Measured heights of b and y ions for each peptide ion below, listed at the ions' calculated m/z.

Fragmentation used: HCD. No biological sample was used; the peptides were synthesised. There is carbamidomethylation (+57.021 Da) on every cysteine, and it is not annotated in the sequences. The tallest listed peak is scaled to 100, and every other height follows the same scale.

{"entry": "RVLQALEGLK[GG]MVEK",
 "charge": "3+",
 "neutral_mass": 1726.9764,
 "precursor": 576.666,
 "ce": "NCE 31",
 "mz_values": [147.113, 249.163, 256.177, 276.155, 284.682, 341.224, 369.261, 374.705, 375.224, 405.745, 431.247, 434.256, 459.758, 497.319, 506.264, 524.279, 568.357, 580.821, 611.867, 681.441, 726.921, 748.402, 810.483, 861.486, 867.505, 918.508, 980.589, 1047.550, 1160.634, 1231.672],
 "intensity_values": [16, 14, 2, 9, 15, 6, 8, 5, 7, 3, 8, 4, 11, 29, 17, 6, 100, 3, 2, 40, 1, 28, 19, 9, 20, 46, 11, 39, 4, 2],
 "annotation": ["y1", "b4++", "b2", "y2", "b5++", "b6++", "b3", "y5++", "y3", "b7++", "y6++", "b8++", "y7++", "b4", "y4", "y8++", "b5", "y9++", "b10++", "b6", "b12++", "y5", "b7", "y6", "b8", "y7", "b9", "y8", "y9", "y10"]}

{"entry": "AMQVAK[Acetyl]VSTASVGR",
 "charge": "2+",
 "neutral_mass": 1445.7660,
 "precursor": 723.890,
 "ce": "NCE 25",
 "mz_values": [203.085, 232.140, 331.143, 418.241, 430.212, 489.278, 501.249, 590.326, 622.852, 671.354, 677.358, 770.423, 776.426, 857.455, 946.532, 1017.569, 1116.637],
 "intensity_values": [9, 18, 43, 8, 23, 7, 10, 40, 18, 42, 100, 36, 75, 10, 46, 78, 46],
 "annotation": ["b2", "y2", "b3", "y4", "b4", "y5", "b5", "y6", "y12++", "b6", "y7", "b7", "y8", "b8", "y9", "y10", "y11"]}

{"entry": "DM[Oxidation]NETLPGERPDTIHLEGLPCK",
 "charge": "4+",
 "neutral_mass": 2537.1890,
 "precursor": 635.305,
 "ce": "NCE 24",
 "mz_values": [147.113, 263.070, 377.113, 404.196, 477.247, 506.155, 574.302, 574.626, 574.930, 584.313, 606.977, 607.203, 644.672, 678.354, 690.353, 703.344, 712.341, 720.287, 721.369, 759.383, 793.362, 816.428, 861.436, 909.962, 966.504, 1017.028],
 "intensity_values": [3, 40, 9, 5, 7, 13, 5, 2, 2, 3, 76, 2, 24, 60, 1, 7, 1, 3, 30, 100, 1, 6, 2, 30, 2, 7],
 "annotation": ["y1", "b2", "b3", "y3", "y8++", "b4", "y5", "y15+++", "b15+++", "y10++", "y16+++", "b5", "y17+++", "y18+++", "y12++", "y6", "b19+++", "b6", "y19+++", "y20+++", "b14++", "y7", "y15++", "y16++", "y17++", "y18++"]}

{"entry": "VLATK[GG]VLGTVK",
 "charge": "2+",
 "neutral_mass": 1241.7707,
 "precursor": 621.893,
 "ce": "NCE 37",
 "mz_values": [147.113, 213.160, 246.181, 284.197, 347.229, 385.245, 404.250, 429.774, 480.298, 515.816, 517.334, 572.358, 616.403, 627.382, 726.451, 839.535, 858.541, 896.556, 959.588, 997.604, 1030.625, 1143.710],
 "intensity_values": [35, 100, 21, 16, 10, 3, 75, 9, 27, 12, 80, 5, 80, 16, 4, 2, 41, 1, 52, 2, 93, 8],
 "annotation": ["y1", "b2", "y2", "b3", "y3", "b4", "y4", "y7++", "y8++", "y9++", "y5", "y10++", "y6", "b5", "b6", "b7", "y7", "b8", "y8", "b9", "y9", "y10"]}

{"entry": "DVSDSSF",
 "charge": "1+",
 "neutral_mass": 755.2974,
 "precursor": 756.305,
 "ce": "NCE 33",
 "mz_values": [166.086, 215.103, 253.118, 302.135, 340.150, 417.162, 504.194],
 "intensity_values": [19, 100, 36, 16, 9, 20, 11],
 "annotation": ["y1", "b2", "y2", "b3", "y3", "b4", "b5"]}

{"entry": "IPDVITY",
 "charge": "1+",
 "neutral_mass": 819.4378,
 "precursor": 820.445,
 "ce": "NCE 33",
 "mz_values": [211.144, 283.129, 326.171, 396.213, 425.239, 538.324, 639.371, 707.361],
 "intensity_values": [8, 7, 51, 1, 100, 17, 4, 6],
 "annotation": ["b2", "y2", "b3", "y3", "b4", "b5", "b6", "y6"]}

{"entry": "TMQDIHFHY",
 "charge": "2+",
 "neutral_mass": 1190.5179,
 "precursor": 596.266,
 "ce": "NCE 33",
 "mz_values": [182.081, 233.095, 302.137, 319.140, 358.679, 361.154, 466.208, 480.222, 505.729, 545.742, 603.267, 716.352, 726.324, 831.378, 873.392, 959.437, 1090.477],
 "intensity_values": [34, 39, 21, 100, 3, 11, 51, 16, 5, 23, 59, 47, 10, 61, 8, 58, 6],
 "annotation": ["y1", "b2", "y4++", "y2", "y5++", "b3", "y3", "y7++", "b8++", "y8++", "y4", "y5", "b6", "y6", "b7", "y7", "y8"]}

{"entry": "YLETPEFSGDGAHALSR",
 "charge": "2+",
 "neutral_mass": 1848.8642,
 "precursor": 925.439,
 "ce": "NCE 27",
 "mz_values": [175.119, 262.151, 277.155, 375.235, 406.197, 446.272, 507.245, 559.273, 583.331, 654.368, 672.321, 711.390, 722.844, 733.340, 787.366, 826.417, 843.908, 880.409, 883.438, 967.441, 970.470, 1117.538, 1139.489, 1246.581, 1343.634, 1404.607, 1444.682, 1475.644, 1573.724, 1588.728],
 "intensity_values": [5, 10, 50, 10, 25, 9, 31, 5, 8, 3, 96, 42, 45, 4, 15, 15, 6, 5, 25, 3, 40, 21, 4, 9, 100, 3, 13, 3, 8, 3],
 "annotation": ["y1", "y2", "b2", "y3", "b3", "y4", "b4", "y11++", "y5", "y6", "y13++", "y7", "y14++", "b6", "y15++", "y8", "y16++", "b7", "y9", "b8", "y10", "y11", "b10", "y12", "y13", "b13", "y14", "b14", "y15", "b15"]}